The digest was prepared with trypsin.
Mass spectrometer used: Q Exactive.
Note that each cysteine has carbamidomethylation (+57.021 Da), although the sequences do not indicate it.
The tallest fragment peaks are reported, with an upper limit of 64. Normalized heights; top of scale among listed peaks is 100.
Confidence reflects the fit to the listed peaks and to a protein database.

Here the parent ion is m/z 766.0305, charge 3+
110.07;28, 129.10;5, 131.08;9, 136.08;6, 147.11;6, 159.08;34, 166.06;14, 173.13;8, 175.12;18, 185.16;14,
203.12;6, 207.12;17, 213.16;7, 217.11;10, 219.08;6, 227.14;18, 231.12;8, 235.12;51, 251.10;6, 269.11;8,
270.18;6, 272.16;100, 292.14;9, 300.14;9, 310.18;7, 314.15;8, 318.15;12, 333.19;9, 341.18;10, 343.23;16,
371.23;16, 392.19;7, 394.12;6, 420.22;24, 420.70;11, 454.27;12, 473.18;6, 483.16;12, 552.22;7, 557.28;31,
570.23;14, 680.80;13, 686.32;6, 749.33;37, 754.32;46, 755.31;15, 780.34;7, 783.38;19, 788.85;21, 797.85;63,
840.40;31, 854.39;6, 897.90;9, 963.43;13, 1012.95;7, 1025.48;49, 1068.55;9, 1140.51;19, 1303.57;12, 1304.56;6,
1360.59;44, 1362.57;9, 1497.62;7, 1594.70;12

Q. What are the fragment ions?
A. imm H 110.07, a_2 131.08, imm Y 136.08, b_2 159.08, y_1 175.12, int(LV-CO) 185.16, int(VM-CO) 203.12, int(PH-CO) 207.12, int(LV) 213.16, int(MS) 219.08, int(VM) 231.12, int(PH) 235.12, int(GLV) 270.18, b_3 272.16, int(PHG) 292.14, int(VMS-H2O) 300.14, int(VMS) 318.15, y_3 333.19, a_4 343.23, b_4 371.23, y_7(2+) 392.19, y_4 420.22, y_8(2+) 420.70, int(HGYD) 473.18, y_5 557.28, int(PHGYD) 570.23, y_13(2+) 680.80, y_6 686.32, y_14(2+) 749.33, y_7 783.38, y_15-H2O(2+) 788.85, y_15(2+) 797.85, y_8 840.40, y_16(2+) 854.39, y_17(2+) 897.90, y_18(2+) 963.43, y_10 1025.48, y_11 1140.51, y_12 1303.57, y_13 1360.59, y_15 1594.70

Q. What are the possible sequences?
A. TGLVMSLPHGYDGQGPEHSSAR, 0.99

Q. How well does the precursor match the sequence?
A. The deviation from the calculated m/z of 766.0307 is -0.2 ppm.